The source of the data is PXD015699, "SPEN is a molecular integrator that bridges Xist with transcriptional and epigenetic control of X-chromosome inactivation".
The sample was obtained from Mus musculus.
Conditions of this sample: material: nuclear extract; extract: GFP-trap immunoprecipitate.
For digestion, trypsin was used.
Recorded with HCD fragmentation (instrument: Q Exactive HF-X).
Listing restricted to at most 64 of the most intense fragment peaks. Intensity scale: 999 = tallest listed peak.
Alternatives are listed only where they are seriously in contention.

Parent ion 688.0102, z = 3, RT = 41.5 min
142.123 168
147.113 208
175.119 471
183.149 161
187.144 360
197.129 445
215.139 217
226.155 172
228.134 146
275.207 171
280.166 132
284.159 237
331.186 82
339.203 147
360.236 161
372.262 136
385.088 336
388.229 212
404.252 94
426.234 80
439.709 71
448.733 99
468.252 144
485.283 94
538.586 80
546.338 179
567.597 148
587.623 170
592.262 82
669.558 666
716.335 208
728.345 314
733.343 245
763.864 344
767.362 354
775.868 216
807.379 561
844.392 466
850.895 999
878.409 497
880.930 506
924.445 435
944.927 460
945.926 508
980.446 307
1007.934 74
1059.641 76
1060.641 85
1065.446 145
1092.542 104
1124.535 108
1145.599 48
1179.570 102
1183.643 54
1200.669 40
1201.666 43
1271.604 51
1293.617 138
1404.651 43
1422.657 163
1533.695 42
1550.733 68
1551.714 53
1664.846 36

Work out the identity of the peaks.
y1 +K	147.113
y2 +K	275.207
y3 +E	404.252
y7	878.409
y7++	439.709
y9 +TL	1092.542
y10 +S	1179.570
y11 +N	1293.617
y12 +E	1422.657
y13 +Q	1550.733
y13++	775.868
y15++ +PL	880.930
y15+++	587.623
y16++ +S	924.445
b2 +LT	215.139
y12-H2O	1404.651
y13-NH3	1533.695
b2-H2O	197.129
b3-H2O	284.159
a2	187.144
internal-PLQ	339.203
internal-SPLQ	426.234

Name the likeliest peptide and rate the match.
LTSPLQENSTLSEEEEKK
Reliability: 0.99